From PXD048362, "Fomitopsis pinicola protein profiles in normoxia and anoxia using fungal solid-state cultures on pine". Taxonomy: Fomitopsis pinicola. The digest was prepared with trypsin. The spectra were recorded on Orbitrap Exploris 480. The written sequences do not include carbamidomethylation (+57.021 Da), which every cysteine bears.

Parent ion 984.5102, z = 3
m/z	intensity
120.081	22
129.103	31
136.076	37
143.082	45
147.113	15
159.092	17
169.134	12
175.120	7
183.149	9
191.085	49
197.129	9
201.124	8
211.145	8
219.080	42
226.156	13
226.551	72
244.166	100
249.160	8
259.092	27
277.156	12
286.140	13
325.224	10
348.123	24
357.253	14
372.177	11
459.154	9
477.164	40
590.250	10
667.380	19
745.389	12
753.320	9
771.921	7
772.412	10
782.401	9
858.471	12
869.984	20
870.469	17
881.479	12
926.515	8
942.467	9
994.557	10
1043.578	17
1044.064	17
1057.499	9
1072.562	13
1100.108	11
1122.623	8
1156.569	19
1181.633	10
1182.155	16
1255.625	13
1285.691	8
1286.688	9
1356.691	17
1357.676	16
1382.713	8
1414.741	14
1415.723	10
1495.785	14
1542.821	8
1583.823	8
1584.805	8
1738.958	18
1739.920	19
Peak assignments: {"147.113": "y1", "244.166": "y2", "357.253": "y3", "667.380": "y5", "782.401": "y6", "881.479": "y7", "994.557": "y8", "1122.623": "y9", "1285.691": "y10", "1414.741": "y11", "1542.821": "y12", "771.921": "y12++", "1738.958": "y14", "869.984": "y14++", "926.515": "y15++", "1043.578": "y17++", "1100.108": "y18++", "1181.633": "y19++", "219.080": "b2", "348.123": "b3", "477.164": "b4", "590.250": "b5", "753.320": "b6", "129.103": "y1-H2O", "226.156": "y2-H2O", "459.154": "b4-H2O", "191.085": "a2", "169.134": "int PV-CO", "183.149": "int LP-CO", "197.129": "int PV", "201.124": "int SL", "211.145": "int LP", "249.160": "int IY-CO", "259.092": "int EE", "277.156": "int IY", "325.224": "int PVK", "372.177": "int EEI", "745.389": "int PVKEYQ", "120.081": "imm F", "136.076": "imm Y", "1286.688": "y10 isotope"}
First choice: SMEEIYLFSLPVKEYQIVDYFLPK
Match probability: 0.99
Runners-up: none
Chemical formula: C142H211N27O39S
Error: +0.3 ppm
Matched intensity: 65%
Bond coverage: 19 of 23
Precursor neutral mass: 2950.509 Da
Order taken from the database: S1-M2, F8-S9, P11-V12, Y20-F21